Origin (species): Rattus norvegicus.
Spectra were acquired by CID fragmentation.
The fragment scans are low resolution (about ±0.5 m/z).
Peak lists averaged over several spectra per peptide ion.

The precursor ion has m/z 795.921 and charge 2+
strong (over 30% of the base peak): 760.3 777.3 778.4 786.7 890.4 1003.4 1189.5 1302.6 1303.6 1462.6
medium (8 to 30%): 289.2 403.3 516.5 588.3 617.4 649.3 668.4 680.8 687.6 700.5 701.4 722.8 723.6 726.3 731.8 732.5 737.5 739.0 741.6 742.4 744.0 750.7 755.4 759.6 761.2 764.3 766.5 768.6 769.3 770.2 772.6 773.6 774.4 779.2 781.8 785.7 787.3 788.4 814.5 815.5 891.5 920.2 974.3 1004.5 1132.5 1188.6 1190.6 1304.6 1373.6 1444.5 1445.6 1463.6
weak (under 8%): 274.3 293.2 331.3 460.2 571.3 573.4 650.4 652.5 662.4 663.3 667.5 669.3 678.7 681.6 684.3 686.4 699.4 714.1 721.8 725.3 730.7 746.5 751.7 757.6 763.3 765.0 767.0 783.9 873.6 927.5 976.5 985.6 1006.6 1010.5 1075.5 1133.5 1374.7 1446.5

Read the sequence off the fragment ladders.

With m/z 795.921 and charge 2+, the precursor has a neutral mass of 1589.827 Da.

y ladder, starting at 19.018 for water plus a proton, read from the C-terminus:
y? 289.2: +270.2 = a gap that may be N + R (this step gives no order)
y? 617.4: +328.2 = a stretch of undetermined residues
y? 777.3: +159.9 = a gap that may be C + G (this step gives no order)
y? 890.4: +113.1 = L/I
y? 1003.4: +113.0 = L/I
y? 1132.5: +129.1 = E
y? 1189.5: +57.0 = G
y? 1302.6: +113.1 = L/I
y? 1462.6: +160.0 = a gap that may be C + G (this step gives no order)
Last y ion to whole peptide (MH+): 128.2 = K/Q

Here is the b series, read from the N-terminus and starting from a proton (1.007):
b? 588.3: +587.3 = a stretch of undetermined residues
b? 701.4: +113.1 = L/I
b? 814.5: +113.1 = L/I
b? 974.3: +159.8 = a gap that may be C + G (this step gives no order)
b? 1075.5: +101.2 = T
b? 1188.6: +113.1 = L/I
b? 1373.6: +185.0 = a gap that may be A + N, or G + K/Q (this step gives no order)
Difference between MH+ less water and the last b ion: 199.2 = a gap that may be A + K/Q (this step gives no order)

Between the cleavages of b 1188.6 and y 289.2, by the precursor mass: 114.0 = N
Between the cleavages of b 1373.6 and y 289.2, by the precursor mass: 71.0 = A

Partial sequence: (K/Q){160.0}LGELL{159.8}TLNA{199.2}. Read L as L or I.

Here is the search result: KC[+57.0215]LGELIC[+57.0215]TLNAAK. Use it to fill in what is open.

C[+57.0215] accounts for the 160.0 gap (calc. 160.031).
C[+57.0215] accounts for the 159.8 gap (calc. 160.031).
AK accounts for the 199.2 gap (calc. 199.132).
Calculated mass 1589.827 Da; observed 1589.827 Da.

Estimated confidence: very strong
Ion assignments:
289.2  y3
617.4  y6
777.3  y7
890.4  y8
1003.4  y9
1132.5  y10
1189.5  y11
1302.6  y12
1462.6  y13
731.8  y13^2
588.3  b5
701.4  b6
814.5  b7
974.3  b8
1075.5  b9
1188.6  b10
1373.6  b12
760.3  y7-17
985.6  y9-18
571.3  b5-17
684.3  b6-17
722.8  b13^2 or y13-18^2
786.7  parent-18^2
761.2  y7-17 isotope
778.4  y7 isotope
815.5  b7 isotope
891.5  y8 isotope
1004.5  y9 isotope
1133.5  y10 isotope
1190.6  y11 isotope
1303.6  y12 isotope
1374.7  b12 isotope
1463.6  y13 isotope